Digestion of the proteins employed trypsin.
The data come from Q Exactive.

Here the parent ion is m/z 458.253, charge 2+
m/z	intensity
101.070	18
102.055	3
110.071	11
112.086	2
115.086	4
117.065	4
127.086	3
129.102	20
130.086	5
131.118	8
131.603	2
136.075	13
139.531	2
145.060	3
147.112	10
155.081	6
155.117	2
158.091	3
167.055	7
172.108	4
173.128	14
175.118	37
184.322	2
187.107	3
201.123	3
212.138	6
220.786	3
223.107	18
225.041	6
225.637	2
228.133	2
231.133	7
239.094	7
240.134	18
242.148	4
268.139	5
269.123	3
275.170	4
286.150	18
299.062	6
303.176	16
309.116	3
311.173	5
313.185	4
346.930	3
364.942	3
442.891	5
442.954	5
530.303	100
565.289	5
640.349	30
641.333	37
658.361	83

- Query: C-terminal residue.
  Residue: arginine (R).

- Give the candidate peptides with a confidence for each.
  #1 GSIQAGVQR (98%)

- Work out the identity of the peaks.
  175.12 → y1
303.18 → y2
530.30 → y5
658.36 → y6
145.06 → b2
158.09 → y1-17
286.15 → y2-17
641.33 → y6-17
240.13 → b3-18
117.07 → a2
173.13 → int. SI-28
201.12 → int. SI
228.13 → int. VQ
242.15 → int. IQ
313.19 → int. IQA
101.07 → immonium Q
112.09 → immonium R-17